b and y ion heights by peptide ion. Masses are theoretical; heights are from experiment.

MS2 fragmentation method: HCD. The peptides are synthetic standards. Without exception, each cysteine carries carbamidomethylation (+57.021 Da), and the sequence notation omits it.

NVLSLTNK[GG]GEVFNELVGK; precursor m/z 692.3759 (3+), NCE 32
147.113	11	y1
204.134	74	y2
214.119	100	b2
303.203	40	y3
327.203	26	b3
414.235	7	b4
416.287	23	y4
545.329	15	y5
659.372	31	y6
667.359	19	y11 2+
724.381	21	y12 2+
765.899	5	b13 2+
774.904	22	y13 2+
806.441	67	y7
831.446	17	y14 2+
874.963	27	y15 2+
905.509	43	y8
931.505	25	y16 2+
1034.552	16	y9
1091.573	89	y10
1333.711	14	y11
1447.754	9	y12
1548.802	6	y13

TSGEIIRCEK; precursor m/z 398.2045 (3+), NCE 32
147.113	29	y1
189.087	21	b2
246.108	5	b3
276.155	3	y2
296.647	3	y4 2+
353.189	16	y5 2+
409.731	58	y6 2+
436.186	15	y3
474.253	29	y7 2+
502.763	100	y8 2+
546.279	97	y9 2+
592.287	48	y4
705.371	91	y5
818.455	55	y6
917.451	10	b8
947.498	11	y7
1004.519	5	y8

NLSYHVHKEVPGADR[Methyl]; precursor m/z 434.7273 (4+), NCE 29
188.103	2	y3 2+
189.135	19	y1
228.134	7	b2
265.140	85	y5 2+
304.162	11	y2
314.674	2	y6 2+
375.199	20	y3
420.227	8	y11 3+
426.212	3	b7 2+
432.220	75	y4
443.243	4	y8 2+
474.581	5	y12 3+
503.592	14	y13 3+
511.773	13	y9 2+
529.273	100	y5
541.286	2	y14 3+
554.780	2	b9 2+
561.307	6	y10 2+
615.289	1	b5
628.341	9	y6
629.836	7	y11 2+
711.368	2	y12 2+
754.884	2	y13 2+
757.384	7	y7
885.479	3	y8
1022.538	2	y9

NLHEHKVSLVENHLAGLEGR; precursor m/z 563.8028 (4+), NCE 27
175.119	10	y1
228.134	13	b2
232.140	10	y2
380.198	42	b6 2+
429.733	29	b7 2+
474.267	6	y4
483.759	13	y9 2+
513.267	45	b13 3+
529.791	10	b9 2+
531.289	39	y5
541.306	13	y15 3+
548.281	10	y10 2+
550.962	26	b14 3+
574.641	13	b15 3+
586.992	10	y16 3+
597.815	19	y11 2+
602.326	100	y6
630.006	10	y17 3+
631.343	10	b17 3+
654.357	10	y12 2+
675.692	61	y18 3+
697.873	55	y13 2+
700.868	16	b12 2+
715.410	26	y7
747.407	35	y14 2+
759.390	16	b6
769.397	32	b13 2+

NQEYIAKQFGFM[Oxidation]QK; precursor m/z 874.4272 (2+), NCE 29
147.113	7	y1
243.109	97	b2
275.171	7	y2
372.151	100	b3
422.207	11	y3
535.215	73	b4
569.275	10	y4
626.297	24	y5
648.299	10	b5
688.855	9	y11 2+
719.336	9	b6
753.376	9	y12 2+
773.365	39	y6
817.406	11	y13 2+
847.431	8	b7
901.424	25	y7
975.489	9	b8
1029.519	40	y8
1100.556	58	y9
1213.640	41	y10
1376.703	34	y11
1505.746	16	y12

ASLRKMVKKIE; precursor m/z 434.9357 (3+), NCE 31
148.060	49	y1
159.076	16	b2
261.145	16	y2
308.705	9	y5 2+
344.202	23	b6 2+
374.225	11	y6 2+
389.239	22	y3
393.736	7	b7 2+
428.262	4	b4
438.273	2	y7 2+
457.784	14	b8 2+
516.323	12	y8 2+
517.334	33	y4
521.831	25	b9 2+
556.357	29	b5
572.865	49	y9 2+
578.373	32	b10 2+
616.381	100	y10 2+
687.397	10	b6
747.443	3	y6
786.465	7	b7
914.560	7	b8

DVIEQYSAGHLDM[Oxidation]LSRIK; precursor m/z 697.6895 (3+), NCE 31
147.113	5	y1
215.103	59	b2
328.187	19	b3
416.298	3	y3
457.229	7	b4
503.330	5	y4
564.813	7	y9 2+
585.288	2	b5
593.324	16	y10 2+
616.414	3	y5
628.843	14	y11 2+
672.359	42	y12 2+
748.351	2	b6
753.890	67	y13 2+
763.449	8	y6
817.920	50	y14 2+
838.385	2	b15 2+
878.476	11	y7
882.441	100	y15 2+
938.983	63	y16 2+
991.560	8	y8
1128.619	4	y9
1185.641	8	y10
1343.710	6	y12
1506.773	2	y13

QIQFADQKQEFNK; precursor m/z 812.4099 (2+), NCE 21
242.150	46	b2
261.156	38	y2
370.208	31	b3
408.224	46	y3
537.267	15	y4
588.314	23	b5
665.325	38	y5
691.839	100	y11 2+
703.341	54	b6
739.357	15	b12 2+
748.381	15	y12 2+
921.479	92	y7
1036.506	31	y8
1107.543	38	y9
1254.611	54	y10
1382.670	15	y11

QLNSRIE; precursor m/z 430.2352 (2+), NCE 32
148.060	12	y1
242.150	2	b2
261.145	5	y2
300.167	3	b5 2+
356.709	7	b6 2+
417.246	10	y3
504.278	34	y4
618.321	100	y5
731.405	16	y6

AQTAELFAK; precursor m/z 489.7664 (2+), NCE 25
147.113	3	y1
200.103	47	b2
218.150	4	y2
301.151	7	b3
365.218	6	y3
390.219	1	y7 2+
454.248	4	y8 2+
478.302	6	y4
607.345	9	y5
678.382	20	y6
779.430	100	y7